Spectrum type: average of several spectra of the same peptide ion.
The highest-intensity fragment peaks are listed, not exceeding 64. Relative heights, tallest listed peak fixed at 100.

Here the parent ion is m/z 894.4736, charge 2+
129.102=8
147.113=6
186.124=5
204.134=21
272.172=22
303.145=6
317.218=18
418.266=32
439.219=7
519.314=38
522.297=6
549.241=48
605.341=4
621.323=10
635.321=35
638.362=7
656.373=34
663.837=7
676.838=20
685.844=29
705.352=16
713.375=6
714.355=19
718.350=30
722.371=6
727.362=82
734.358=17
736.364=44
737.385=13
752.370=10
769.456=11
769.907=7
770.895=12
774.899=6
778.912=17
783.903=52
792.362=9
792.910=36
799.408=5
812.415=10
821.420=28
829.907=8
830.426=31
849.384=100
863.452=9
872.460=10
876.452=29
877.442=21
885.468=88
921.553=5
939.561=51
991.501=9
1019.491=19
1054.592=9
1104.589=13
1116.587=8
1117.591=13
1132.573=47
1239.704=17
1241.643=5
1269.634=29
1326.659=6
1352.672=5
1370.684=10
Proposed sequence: YRNDK[Carboxymethyl]NGIIHTTIGK
Certainty: firm
Modifications: carboxymethylation on K5
Molecular formula: C77H126N24O25
Calculated mass: 1786.9326 Da
Share of listed intensity explained: 72%
Bonds covered: 9 of 14
From protein: Large ribosomal subunit protein uL1 (rplA, P0A7L0)
Organism: Escherichia coli
Peak annotations:
147.11 y1
204.13 y2
317.22 y3
418.27 y4
519.31 y5
656.37 y6
769.46 y7
939.56 y9
1239.70 y11
549.24 b4
849.38 b6
1019.49 b8
1132.57 b9
1269.63 b10
635.32 b10²⁺
1370.68 b11
685.84 b11²⁺
736.36 b12²⁺
792.91 b13²⁺
821.42 b14²⁺
129.10 y1-H2O
186.12 y2-H2O
638.36 y6-H2O
921.55 y9-H2O
303.15 b2-NH3
1352.67 b11-H2O
676.84 b11-H2O²⁺
727.36 b12-H2O²⁺
783.90 b13-H2O²⁺
812.42 b14-H2O²⁺
991.50 a8
1104.59 a9
1241.64 a10
885.47 precursor-H2O²⁺

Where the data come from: Species of origin: Escherichia coli. The spectra were recorded with HCD fragmentation.